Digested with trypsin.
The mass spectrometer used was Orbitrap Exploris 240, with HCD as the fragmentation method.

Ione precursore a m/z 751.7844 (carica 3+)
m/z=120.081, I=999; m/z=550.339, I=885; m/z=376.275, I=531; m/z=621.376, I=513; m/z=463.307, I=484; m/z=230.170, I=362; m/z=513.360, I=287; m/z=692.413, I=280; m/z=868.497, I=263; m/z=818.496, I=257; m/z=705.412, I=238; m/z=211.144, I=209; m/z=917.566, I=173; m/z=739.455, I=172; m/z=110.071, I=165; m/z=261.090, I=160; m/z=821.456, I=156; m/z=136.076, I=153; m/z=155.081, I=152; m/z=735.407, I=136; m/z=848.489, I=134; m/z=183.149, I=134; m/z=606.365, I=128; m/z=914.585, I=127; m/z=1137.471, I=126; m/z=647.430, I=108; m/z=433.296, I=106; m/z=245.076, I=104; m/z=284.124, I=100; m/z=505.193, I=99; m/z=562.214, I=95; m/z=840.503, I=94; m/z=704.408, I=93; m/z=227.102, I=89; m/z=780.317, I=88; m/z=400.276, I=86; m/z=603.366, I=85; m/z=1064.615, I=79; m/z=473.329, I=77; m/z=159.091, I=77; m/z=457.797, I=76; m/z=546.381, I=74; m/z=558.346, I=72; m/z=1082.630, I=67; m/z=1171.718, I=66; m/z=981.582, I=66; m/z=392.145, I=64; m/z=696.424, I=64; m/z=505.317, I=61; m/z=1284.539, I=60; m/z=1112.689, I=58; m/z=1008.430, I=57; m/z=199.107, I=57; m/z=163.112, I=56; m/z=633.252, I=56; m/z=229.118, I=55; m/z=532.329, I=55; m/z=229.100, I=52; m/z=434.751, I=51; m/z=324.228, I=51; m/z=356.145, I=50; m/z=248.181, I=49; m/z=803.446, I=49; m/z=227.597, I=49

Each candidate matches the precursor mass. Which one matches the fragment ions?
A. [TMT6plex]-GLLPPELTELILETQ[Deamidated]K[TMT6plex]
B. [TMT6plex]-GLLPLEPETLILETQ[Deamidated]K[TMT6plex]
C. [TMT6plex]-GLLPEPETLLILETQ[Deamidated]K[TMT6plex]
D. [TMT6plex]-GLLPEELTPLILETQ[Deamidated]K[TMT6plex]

D; [TMT6plex]-GLLPEELTPLILETQ[Deamidated]K[TMT6plex].

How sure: very strong
Fragment assignments: 376.28: y1; 230.17: cleaved tag; 513.36: b3; 868.50: b6; 739.46: b5; 735.41: y4; 848.49: y5; 606.37: y3; 840.50: a6; 400.28: b2; 1064.62: b8-H2O; 1082.63: b8; 1171.72: y8; 981.58: b7; 505.32: y2; 324.23: LLP internal; 356.15: PEE internal